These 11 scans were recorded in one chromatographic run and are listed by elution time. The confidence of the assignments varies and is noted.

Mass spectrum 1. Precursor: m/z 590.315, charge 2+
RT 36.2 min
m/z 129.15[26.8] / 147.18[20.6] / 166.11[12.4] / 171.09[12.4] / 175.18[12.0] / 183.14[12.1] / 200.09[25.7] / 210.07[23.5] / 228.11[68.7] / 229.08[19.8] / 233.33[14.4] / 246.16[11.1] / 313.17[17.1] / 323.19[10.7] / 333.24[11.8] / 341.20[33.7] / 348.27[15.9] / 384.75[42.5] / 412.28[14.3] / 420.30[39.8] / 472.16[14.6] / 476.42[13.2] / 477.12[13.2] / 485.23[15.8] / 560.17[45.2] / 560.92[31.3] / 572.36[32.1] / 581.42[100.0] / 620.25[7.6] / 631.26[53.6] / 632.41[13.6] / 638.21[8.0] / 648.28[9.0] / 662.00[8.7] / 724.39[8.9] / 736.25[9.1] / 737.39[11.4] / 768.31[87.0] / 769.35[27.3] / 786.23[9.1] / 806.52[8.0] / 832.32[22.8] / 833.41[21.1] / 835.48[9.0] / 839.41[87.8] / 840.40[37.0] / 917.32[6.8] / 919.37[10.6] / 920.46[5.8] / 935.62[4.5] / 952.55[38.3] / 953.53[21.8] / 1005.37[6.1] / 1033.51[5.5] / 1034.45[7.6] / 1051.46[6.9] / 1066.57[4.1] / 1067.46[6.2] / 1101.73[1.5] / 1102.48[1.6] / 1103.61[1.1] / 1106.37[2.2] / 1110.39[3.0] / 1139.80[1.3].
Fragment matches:
175.18	y1
246.16	y2
333.24	y3
560.17	y5
631.26	y6
768.31	y7
384.75	y7 2+
839.41	y8
420.30	y8 2+
952.55	y9
477.12	y9 2+
228.11	b2
341.20	b3
412.28	b4
620.25	b6
935.62	y9-NH3
210.07	b2-H2O
323.19	b3-H2O
917.32	b9-NH3
129.15	a1
200.09	a2
313.17	a3
581.42	prec-H2O 2+
632.41	y6 iso1
769.35	y7 iso1
840.40	y8 iso1
953.53	y9 iso1
Top candidate: (ac)-NALAHAVQSAR - moderate, 65%

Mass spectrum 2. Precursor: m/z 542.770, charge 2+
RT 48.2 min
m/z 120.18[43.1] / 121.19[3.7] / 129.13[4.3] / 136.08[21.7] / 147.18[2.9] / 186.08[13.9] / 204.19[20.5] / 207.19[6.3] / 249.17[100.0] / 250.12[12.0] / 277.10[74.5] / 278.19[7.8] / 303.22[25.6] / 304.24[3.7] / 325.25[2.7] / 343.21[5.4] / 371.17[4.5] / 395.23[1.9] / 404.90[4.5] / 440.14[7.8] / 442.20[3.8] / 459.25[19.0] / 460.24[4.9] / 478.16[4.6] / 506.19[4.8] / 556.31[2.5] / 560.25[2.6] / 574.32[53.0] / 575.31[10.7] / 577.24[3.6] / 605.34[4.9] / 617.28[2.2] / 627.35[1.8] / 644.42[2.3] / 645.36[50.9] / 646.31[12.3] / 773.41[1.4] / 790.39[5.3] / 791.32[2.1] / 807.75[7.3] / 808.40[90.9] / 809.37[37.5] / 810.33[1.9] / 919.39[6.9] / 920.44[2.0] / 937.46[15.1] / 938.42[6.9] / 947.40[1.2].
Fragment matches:
147.18	y1
204.19	y2
303.22	y3
459.25	y5
574.32	y6
645.36	y7
808.40	y8
404.90	y8 2+
937.46	y9
277.10	b2
440.14	b3
938.42	b9
129.13	y1-H2O
186.08	y2-H2O
442.20	y5-NH3
556.31	y6-H2O
627.35	y7-H2O
790.39	y8-H2O
919.39	y9-H2O
249.17	a2
136.08	imm Y
460.24	y5 iso1
575.31	y6 iso1
646.31	y7 iso1
809.37	y8 iso1
Top candidate: FEYAN(deam)GVVGK - very strong, 98%
Calculated mass: 1083.5237 Da
Explained intensity: 82%

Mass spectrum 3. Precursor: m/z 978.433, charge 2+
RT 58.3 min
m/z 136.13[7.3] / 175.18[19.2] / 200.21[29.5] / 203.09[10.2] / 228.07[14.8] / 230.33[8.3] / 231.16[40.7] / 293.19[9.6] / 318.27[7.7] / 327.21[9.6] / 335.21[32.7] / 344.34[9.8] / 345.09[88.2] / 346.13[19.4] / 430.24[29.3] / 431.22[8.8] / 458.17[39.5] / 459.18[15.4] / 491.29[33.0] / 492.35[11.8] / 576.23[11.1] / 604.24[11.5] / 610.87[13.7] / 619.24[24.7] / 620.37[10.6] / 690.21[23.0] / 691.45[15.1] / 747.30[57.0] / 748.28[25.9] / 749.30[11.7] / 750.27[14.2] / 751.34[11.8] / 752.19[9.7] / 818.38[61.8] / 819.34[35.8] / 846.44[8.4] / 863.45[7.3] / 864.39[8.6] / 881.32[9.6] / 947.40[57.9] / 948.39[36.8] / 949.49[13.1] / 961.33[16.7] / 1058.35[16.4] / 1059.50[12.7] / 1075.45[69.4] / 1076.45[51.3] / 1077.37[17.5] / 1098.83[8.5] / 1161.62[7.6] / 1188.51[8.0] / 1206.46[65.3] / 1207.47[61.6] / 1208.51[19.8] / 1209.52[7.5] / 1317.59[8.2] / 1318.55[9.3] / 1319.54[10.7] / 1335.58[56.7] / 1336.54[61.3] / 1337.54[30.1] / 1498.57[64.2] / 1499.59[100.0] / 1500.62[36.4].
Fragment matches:
175.18	y1
335.21	y2
491.29	y4
619.24	y5
690.21	y6
747.30	y7
818.38	y8
947.40	y9
1075.45	y10
1206.46	y11
1335.58	y12
1498.57	y13
231.16	b2
345.09	b3
458.17	b4
750.27	b6
881.32	b7
318.27	y2-NH3
1058.35	y10-NH3
1188.51	y11-H2O
1317.59	y12-H2O
1318.55	y12-NH3
327.21	b3-H2O
604.24	b5-NH3
864.39	b7-NH3
1319.54	b12-H2O
203.09	a2
430.24	a4
136.13	imm Y
459.18	b4 iso1
492.35	y4 iso1
620.37	y5 iso1
748.28	y7 iso1
819.34	y8 iso1
948.39	y9 iso1
1059.50	y10-NH3 iso1
1076.45	y10 iso1
1207.47	y11 iso1
Top candidate: TQ(deam)NIYEMQEAGAQGVC(cam)R - strong, 90% / TQN(deam)IYEMQEAGAQGVC(cam)R - very weak, 5%
Calculated mass: 1954.8513 Da
Explained intensity: 69%

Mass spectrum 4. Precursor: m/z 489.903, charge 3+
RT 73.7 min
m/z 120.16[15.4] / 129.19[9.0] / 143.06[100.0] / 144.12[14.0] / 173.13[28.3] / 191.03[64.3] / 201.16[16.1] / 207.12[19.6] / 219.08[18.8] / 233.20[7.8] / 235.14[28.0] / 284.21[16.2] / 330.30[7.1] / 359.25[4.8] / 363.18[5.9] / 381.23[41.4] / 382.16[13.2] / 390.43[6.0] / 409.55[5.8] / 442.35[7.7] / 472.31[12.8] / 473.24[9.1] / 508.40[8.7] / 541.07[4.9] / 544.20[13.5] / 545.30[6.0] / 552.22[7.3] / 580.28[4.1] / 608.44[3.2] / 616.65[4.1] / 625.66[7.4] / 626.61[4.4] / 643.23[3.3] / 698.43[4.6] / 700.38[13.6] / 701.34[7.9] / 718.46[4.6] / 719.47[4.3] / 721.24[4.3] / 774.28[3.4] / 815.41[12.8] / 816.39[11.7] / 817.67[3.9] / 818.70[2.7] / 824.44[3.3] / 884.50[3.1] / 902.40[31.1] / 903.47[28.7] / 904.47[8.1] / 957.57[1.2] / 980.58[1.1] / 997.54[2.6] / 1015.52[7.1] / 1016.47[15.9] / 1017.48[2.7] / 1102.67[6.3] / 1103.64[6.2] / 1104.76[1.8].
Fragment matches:
284.21	y2
143.06	y2 2+
381.23	y3
643.23	y5
700.38	y6
815.41	y7
902.40	y8
1015.52	y9
508.40	y9 2+
1102.67	y10
219.08	b2
129.19	y1-H2O
363.18	y3-H2O
997.54	y9-H2O
201.16	b2-H2O
191.03	a2
544.20	y4 or b10 2+
120.16	imm F
382.16	y3 iso1
701.34	y6 iso1
Top candidate: SMFSLSN(deam)GVYPHK - very strong, 98%
Calculated mass: 1466.6864 Da
Explained intensity: 57%
Organism: Danio rerio

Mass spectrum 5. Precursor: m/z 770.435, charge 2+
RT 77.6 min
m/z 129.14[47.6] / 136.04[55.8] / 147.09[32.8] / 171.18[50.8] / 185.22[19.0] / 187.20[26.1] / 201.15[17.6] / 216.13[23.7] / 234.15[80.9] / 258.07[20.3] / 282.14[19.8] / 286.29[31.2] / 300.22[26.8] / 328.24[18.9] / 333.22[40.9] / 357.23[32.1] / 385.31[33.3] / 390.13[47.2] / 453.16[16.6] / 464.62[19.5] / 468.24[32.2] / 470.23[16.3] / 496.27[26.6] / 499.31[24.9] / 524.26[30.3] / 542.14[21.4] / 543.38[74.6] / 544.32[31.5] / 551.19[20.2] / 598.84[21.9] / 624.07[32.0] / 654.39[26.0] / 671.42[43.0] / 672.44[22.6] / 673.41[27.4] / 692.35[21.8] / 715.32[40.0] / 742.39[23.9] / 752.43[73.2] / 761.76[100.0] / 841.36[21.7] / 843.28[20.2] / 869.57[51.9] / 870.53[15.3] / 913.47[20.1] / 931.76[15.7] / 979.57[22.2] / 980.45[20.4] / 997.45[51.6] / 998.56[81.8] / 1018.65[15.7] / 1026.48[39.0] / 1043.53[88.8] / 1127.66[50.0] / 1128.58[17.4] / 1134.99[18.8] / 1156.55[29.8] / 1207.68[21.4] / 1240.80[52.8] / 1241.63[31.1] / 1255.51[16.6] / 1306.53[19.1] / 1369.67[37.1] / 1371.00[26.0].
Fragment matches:
147.09	y1
234.15	y2
333.22	y3
543.38	y5
671.42	y6
869.57	y8
998.56	y9
1127.66	y10
1240.80	y11
1369.67	y12
171.18	b1
300.22	b2
997.45	b8
499.31	b8 2+
1207.68	b10
129.14	y1-H2O
216.13	y2-H2O
282.14	b2-H2O
524.26	b4-H2O
752.43	b6-H2O
979.57	b8-H2O
385.31	a3
742.39	a6
654.39	b5-NH3 or y6-NH3
761.76	prec-H2O 2+
544.32	y5 iso1
672.44	y6 iso1
870.53	y8 iso1
1128.58	y10 iso1
1241.63	y11 iso1
Top candidate: (ac)-KELEEVVQPIVSK - strong, 90%
Calculated mass: 1538.8556 Da
Explained intensity: 58%
Organism: Danio rerio

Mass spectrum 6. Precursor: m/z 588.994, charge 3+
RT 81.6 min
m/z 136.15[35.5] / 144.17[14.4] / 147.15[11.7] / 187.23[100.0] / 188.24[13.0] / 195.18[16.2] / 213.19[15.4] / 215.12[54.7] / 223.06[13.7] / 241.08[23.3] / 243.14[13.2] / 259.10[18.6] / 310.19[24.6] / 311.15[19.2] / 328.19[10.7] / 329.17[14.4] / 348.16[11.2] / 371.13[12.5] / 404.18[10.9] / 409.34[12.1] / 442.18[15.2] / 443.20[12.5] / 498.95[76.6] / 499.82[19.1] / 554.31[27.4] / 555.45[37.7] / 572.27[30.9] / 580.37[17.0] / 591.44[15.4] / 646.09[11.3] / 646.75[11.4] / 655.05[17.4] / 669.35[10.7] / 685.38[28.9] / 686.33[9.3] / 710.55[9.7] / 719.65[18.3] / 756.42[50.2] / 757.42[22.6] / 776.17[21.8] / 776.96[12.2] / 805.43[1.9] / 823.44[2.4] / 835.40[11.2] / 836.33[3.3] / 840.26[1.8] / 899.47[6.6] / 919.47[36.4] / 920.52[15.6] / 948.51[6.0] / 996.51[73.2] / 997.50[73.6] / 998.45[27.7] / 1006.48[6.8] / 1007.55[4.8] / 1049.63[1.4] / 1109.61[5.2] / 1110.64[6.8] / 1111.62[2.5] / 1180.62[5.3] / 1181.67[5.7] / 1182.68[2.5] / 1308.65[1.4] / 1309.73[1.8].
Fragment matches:
554.31	y5
669.35	y6
899.47	y8
996.51	y9
498.95	y9 2+
1109.61	y10
555.45	y10 2+
1180.62	y11
1308.65	y12
655.05	y12 2+
719.65	y13 2+
776.17	y14 2+
215.12	b2
328.19	b3
997.50	b9
710.55	y13-H2O 2+
823.44	y15-H2O 2+
310.19	b3-H2O
187.23	a2
998.45	b9 iso1
Top candidate: TIIEQALPMVN(deam)GPKPR - very strong, 98%
Calculated mass: 1763.9604 Da
Explained intensity: 49%
Organism: Danio rerio

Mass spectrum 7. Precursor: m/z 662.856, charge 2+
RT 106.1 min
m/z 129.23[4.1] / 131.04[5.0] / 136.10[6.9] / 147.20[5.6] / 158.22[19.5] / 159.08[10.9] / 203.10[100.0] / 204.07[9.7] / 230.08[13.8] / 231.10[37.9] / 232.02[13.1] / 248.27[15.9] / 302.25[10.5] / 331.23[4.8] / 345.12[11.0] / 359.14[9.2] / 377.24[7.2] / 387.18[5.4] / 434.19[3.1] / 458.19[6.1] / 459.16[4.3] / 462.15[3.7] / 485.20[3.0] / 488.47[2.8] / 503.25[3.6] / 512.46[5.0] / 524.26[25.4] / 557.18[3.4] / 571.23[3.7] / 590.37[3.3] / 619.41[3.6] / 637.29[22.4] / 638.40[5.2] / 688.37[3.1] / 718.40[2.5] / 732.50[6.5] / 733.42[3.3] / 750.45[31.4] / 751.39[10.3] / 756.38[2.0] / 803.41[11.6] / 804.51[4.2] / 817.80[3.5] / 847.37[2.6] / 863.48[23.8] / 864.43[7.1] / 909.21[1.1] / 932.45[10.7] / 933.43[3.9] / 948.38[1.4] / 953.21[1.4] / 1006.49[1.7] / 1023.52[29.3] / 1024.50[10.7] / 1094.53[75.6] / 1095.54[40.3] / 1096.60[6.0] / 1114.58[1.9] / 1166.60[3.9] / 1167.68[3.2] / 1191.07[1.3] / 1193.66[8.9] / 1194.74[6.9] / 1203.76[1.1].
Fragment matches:
147.20	y1
248.27	y2
377.24	y3
524.26	y4
637.29	y5
750.45	y6
863.48	y7
1023.52	y8
512.46	y8 2+
1094.53	y9
1193.66	y10
231.10	b2
302.25	b3
462.15	b4
688.37	b6
230.08	y2-H2O
359.14	y3-H2O
619.41	y5-H2O
732.50	y6-H2O
1006.49	y8-NH3
503.25	y8-H2O 2+
557.18	b5-H2O
203.10	a2
434.19	a4
638.40	y5 iso1
751.39	y6 iso1
864.43	y7 iso1
1024.50	y8 iso1
1095.54	y9 iso1
1194.74	y10 iso1
Top candidate: MVAC(cam)ILLFETK - very strong, 99%
Calculated mass: 1323.6931 Da
Explained intensity: 75%
Organism: Danio rerio

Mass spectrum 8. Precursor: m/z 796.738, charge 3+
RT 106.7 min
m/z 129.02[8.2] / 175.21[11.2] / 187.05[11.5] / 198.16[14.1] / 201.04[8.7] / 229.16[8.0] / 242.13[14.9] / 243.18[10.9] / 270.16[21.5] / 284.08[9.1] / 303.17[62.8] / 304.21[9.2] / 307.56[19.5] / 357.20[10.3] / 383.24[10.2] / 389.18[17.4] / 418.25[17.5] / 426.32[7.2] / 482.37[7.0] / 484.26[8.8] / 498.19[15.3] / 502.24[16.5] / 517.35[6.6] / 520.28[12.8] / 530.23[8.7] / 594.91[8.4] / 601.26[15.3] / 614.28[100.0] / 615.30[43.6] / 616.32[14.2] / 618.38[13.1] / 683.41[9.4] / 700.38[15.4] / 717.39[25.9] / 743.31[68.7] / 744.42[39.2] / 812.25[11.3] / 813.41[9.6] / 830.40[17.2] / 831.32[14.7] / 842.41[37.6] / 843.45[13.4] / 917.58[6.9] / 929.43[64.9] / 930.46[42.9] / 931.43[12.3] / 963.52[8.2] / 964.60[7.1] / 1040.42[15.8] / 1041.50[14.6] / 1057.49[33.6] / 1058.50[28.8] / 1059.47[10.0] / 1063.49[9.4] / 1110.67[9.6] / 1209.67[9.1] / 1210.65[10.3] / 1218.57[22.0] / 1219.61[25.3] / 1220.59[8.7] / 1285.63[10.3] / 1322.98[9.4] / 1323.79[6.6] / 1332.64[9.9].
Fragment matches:
175.21	y1
303.17	y2
418.25	y3
517.35	y4
614.28	y5
743.31	y6
842.41	y7
929.43	y8
1057.49	y9
1285.63	y11
618.38	b6
717.39	b7
830.40	b8
917.58	b9
1218.57	b12
187.05	b2-H2O
700.38	b7-NH3
615.30	y5 iso1
744.42	y6 iso1
843.45	y7 iso1
930.46	y8 iso1
Top candidate: FGQN(deam)GLVISSVDIQSVEPVDQR - strong, 90% / FGQ(deam)NGLVISSVDIQSVEPVDQR - very weak, 10%
Calculated mass: 2387.1969 Da
Explained intensity: 56%
Organism: Danio rerio

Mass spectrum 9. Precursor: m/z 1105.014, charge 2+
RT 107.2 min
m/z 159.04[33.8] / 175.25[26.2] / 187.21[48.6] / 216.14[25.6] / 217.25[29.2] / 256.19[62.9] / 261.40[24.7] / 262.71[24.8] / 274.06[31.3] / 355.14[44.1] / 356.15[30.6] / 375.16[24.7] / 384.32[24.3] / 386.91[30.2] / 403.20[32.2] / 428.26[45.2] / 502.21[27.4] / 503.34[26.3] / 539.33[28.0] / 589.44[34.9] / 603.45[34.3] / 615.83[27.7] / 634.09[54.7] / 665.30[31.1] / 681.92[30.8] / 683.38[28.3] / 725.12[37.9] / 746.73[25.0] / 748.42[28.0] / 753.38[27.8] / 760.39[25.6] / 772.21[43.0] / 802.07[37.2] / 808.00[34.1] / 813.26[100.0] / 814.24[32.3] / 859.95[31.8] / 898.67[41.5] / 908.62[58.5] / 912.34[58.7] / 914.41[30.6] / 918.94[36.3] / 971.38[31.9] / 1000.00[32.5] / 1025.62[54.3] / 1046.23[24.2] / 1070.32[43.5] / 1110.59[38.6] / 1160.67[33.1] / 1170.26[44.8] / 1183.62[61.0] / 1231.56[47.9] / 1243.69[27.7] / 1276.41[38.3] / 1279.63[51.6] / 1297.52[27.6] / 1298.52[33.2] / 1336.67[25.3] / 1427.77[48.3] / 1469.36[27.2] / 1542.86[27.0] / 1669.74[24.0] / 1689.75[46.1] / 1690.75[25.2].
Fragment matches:
813.26	y6
912.34	y7
1025.62	y8
1183.62	y10
1298.52	y11
1427.77	y12
1542.86	y13
772.21	y13 2+
1689.75	y14
918.94	y15 2+
187.21	b2
274.06	b3
1297.52	b12
256.19	b3-H2O
502.21	b5-H2O
1279.63	b12-H2O
159.04	a2
814.24	y6 iso1
1690.75	y14 iso1
Top candidate: SVSVFFDEN(deam)GTLVMDQYEK - moderate, 80% / SVSVFFDENGTLVMDQYEK with an M+1 precursor - very weak, 10%
Organism: Danio rerio

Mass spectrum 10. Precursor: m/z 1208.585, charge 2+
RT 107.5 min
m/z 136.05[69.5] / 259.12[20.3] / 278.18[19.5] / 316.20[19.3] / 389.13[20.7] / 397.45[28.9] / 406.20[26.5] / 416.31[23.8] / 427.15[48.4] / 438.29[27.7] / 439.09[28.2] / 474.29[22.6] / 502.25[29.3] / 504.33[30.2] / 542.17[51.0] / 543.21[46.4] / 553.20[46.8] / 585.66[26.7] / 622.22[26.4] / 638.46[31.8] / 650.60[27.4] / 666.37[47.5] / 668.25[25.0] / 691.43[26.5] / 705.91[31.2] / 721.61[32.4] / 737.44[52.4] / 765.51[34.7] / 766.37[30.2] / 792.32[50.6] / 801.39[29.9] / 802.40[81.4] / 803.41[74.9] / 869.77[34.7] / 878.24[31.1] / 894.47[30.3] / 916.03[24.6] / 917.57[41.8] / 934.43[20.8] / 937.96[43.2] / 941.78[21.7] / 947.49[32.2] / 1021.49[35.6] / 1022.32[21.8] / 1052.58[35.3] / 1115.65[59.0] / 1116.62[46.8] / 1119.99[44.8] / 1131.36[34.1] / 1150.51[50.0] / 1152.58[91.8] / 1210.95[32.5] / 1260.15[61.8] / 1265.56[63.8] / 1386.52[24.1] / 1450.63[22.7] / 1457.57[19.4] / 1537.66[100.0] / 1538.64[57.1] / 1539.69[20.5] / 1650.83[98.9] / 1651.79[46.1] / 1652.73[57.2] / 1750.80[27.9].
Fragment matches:
416.31	y3
792.32	y7
1021.49	y9
1265.56	y11
1450.63	y13
1537.66	y14
1650.83	y15
278.18	b3
553.20	b5
666.37	b6
765.51	b7
947.49	b9-H2O
1150.51	y10 or b11
136.05	imm Y
1022.32	y9 iso1
1538.64	y14 iso1
1651.79	y15 iso1
Top candidate: GGYFQLVISNADENDAAAYQIR with an M+1 precursor - very strong, 98%
Calculated mass: 2414.1503 Da
Explained intensity: 33%
Organism: Danio rerio

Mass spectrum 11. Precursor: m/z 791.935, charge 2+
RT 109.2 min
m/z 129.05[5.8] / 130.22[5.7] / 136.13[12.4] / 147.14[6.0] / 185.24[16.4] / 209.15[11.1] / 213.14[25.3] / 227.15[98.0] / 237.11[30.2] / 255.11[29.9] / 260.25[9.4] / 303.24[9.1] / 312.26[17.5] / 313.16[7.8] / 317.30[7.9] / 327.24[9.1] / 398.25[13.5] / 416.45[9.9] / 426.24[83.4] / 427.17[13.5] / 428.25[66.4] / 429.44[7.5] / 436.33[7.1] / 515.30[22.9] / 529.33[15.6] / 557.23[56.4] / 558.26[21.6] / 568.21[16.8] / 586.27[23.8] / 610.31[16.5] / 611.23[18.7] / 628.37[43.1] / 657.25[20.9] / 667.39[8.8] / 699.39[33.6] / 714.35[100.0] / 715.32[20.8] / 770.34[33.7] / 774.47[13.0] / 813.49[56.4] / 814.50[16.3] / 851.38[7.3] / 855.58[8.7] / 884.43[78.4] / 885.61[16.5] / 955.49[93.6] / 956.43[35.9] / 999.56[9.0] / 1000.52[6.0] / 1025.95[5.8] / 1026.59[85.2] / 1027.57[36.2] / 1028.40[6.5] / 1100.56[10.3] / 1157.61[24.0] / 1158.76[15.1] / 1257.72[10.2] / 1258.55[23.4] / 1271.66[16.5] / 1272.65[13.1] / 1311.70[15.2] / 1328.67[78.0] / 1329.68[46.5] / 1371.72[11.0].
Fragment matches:
147.14	y1
260.25	y2
428.25	y4
515.30	y5
586.27	y6
657.25	y7
714.35	y8
813.49	y9
884.43	y10
955.49	y11
1026.59	y12
1157.61	y13
1271.66	y14
1328.67	y15
255.11	b2
312.26	b3
426.24	b4
557.23	b5
628.37	b6
699.39	b7
770.34	b8
129.05	y1-H2O
1311.70	y15-NH3
237.11	b2-H2O
610.31	b6-H2O
611.23	b6-NH3
851.38	b9-H2O
227.15	a2
529.33	a5
398.25	a4 or y9-H2O 2+
427.17	b4 iso1
429.44	y4 iso1
558.26	b5 iso1
715.32	y8 iso1
814.50	y9 iso1
885.61	y10 iso1
956.43	y11 iso1
1027.57	y12 iso1
1158.76	y13 iso1
1272.65	y14 iso1
1329.68	y15 iso1
Top candidate: (ac)-VIGNMAAAVGAASPALK - strong, 85%
Calculated mass: 1581.8549 Da
Explained intensity: 85%
Organism: Danio rerio

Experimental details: The analysed material came from Danio rerio. Sample details: material: extracellular vesicles. Peptides were produced with trypsin as the protease. Fragment spectra were generated by HCD and measured on LTQ Orbitrap. Fragment masses are of low resolution, good to about 0.5 m/z.